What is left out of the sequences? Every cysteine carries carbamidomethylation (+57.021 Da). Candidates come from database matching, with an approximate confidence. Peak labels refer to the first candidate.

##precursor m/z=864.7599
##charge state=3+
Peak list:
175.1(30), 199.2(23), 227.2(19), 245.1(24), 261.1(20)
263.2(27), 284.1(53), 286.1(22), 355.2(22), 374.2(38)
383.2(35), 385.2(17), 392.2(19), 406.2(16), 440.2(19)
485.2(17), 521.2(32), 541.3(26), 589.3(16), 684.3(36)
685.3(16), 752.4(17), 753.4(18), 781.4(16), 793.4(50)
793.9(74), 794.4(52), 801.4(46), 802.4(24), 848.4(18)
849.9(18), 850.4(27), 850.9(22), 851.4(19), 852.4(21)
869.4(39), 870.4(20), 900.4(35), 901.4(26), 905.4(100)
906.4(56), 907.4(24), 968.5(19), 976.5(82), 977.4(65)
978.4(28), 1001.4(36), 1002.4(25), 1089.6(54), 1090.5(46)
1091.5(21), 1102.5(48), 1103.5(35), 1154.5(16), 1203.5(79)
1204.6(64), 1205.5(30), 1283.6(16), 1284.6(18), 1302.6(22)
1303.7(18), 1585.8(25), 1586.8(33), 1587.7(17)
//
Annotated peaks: y1 +R 175.1; y3 +HQ 440.2; y4 +T 541.3; y6 +ME 801.4; y7 +V 900.4; y8 +T 1001.4; y9 +T 1102.5; y10 +T 1203.5; y11 +V 1302.6; y14 +PGE 1585.8; y14^2 793.9; y15^2 +L 850.4; b2 +FD 263.2; b3 +E 392.2; b4 +E 521.2; b4^2 261.1; b6 +FL 781.4; y2-NH3 286.1; y11-H2O 1284.6; b2-H2O 245.1; b3-H2O 374.2; y6+i 802.4; y8+i 1002.4; y9+i 1103.5; y10+i 1204.6; y11+i 1303.7
Putative peptide: FDEEFLILPGEVTTTVMETHQR
Match probability: 99%
PTMs: none; Mass error: +0.0 ppm; Matched intensity: 41%; Cleavages seen: 15 of 21; Order taken from the database: F1-D2, F5-L6, P9-E11, M17-E18, H20-Q21

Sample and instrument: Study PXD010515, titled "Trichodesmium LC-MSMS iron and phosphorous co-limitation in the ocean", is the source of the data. In terms of species, the sample is from Trichodesmium erythraeum IMS101. enzyme=trypsin. Mass spectrometer used: Orbitrap Fusion. Fragments were measured at unit resolution, so match them within 0.5 m/z.